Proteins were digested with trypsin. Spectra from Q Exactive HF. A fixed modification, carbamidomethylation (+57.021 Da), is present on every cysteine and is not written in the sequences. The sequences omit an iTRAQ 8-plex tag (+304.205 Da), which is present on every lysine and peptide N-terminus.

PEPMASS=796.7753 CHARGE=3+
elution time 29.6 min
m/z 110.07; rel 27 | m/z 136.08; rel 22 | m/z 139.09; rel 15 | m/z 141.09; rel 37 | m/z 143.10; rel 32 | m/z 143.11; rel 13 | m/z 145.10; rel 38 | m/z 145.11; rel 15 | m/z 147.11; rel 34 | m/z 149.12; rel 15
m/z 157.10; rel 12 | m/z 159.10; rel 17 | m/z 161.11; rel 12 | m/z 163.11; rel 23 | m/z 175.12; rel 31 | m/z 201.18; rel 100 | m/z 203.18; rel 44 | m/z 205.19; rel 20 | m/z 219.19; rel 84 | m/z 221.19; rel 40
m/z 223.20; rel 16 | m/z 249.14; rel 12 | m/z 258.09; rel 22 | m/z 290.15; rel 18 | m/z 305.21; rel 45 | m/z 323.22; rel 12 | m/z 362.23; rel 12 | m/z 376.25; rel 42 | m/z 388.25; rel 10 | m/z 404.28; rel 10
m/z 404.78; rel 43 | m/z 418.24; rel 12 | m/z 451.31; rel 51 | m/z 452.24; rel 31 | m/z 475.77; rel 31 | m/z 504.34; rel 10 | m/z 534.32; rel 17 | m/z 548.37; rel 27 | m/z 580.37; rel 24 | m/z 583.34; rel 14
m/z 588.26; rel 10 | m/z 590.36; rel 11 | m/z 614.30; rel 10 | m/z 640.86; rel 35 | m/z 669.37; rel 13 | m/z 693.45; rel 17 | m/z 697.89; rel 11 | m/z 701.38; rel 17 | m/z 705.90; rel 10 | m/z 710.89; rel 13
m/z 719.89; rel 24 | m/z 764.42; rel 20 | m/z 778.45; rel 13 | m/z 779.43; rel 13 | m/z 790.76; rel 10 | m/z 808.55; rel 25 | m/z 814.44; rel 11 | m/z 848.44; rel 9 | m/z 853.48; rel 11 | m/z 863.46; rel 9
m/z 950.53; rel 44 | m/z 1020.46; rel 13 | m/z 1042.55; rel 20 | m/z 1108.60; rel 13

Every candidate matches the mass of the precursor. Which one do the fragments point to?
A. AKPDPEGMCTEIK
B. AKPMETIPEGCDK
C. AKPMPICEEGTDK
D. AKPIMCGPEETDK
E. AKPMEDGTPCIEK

AKPMEDGTPCIEK, listed as E. How many b and y ions match? 6 for A, 5 for B, 4 for C, 4 for D and 15 for E.

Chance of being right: 0.99
Matched peaks:
ion	m/z
b1	376.25
b2++	404.78
y4-H2O++	418.24
y1	451.31
y5++	475.77
y2	580.37
b5++	583.34
b6++	640.86
b7++	669.37
y3	693.45
b8-H2O++	710.89
b8++	719.89
precursor-H2O+++	790.76
b2	808.55
b10++	848.44
y4	853.48
y5	950.53
y7	1108.60